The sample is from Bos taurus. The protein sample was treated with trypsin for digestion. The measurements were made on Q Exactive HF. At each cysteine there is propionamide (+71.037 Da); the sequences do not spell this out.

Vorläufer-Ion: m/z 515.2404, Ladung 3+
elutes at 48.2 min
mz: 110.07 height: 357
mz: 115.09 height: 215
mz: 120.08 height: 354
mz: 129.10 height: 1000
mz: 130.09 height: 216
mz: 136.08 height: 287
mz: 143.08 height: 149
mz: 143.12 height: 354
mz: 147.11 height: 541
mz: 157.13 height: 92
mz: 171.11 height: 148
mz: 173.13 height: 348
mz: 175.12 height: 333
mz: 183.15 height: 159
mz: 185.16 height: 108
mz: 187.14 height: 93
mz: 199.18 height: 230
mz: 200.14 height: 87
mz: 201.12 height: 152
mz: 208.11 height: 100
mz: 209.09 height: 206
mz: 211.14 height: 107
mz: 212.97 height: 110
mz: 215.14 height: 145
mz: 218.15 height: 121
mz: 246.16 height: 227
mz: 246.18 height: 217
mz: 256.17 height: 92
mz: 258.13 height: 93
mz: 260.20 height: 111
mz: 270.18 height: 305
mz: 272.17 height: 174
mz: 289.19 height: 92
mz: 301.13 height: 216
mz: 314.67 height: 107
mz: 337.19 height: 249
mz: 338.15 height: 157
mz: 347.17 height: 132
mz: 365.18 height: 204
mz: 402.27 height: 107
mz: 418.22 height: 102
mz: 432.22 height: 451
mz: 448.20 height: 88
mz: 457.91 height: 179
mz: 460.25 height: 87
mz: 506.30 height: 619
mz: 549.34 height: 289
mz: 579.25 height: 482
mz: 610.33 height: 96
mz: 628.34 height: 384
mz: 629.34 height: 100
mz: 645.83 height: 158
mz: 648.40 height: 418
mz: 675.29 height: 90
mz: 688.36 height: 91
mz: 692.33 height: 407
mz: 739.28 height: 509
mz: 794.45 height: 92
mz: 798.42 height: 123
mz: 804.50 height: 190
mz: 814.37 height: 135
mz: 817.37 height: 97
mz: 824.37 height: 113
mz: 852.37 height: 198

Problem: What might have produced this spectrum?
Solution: YHFSM[+15.9949]GLLM[+15.9949]GEAR
How sure: almost certain

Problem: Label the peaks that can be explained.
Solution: 110.07 [imm. H]; 120.08 [imm. F]; 136.08 [imm. Y]; 175.12 [y1]; 246.16 [y2]; 301.13 [b2]; 432.22 [y4]; 448.20 [b3]; 579.25 [y5]; 628.34 [y6-CH4SO]; 692.33 [y6]; 739.28 [b6]; 824.37 [a7]; 852.37 [b7]

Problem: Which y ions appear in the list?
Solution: y1, y2, y4, y5 and y6.

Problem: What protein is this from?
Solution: Glutamine--tRNA ligase (QARS1, Q3MHH4), residues 142 to 154.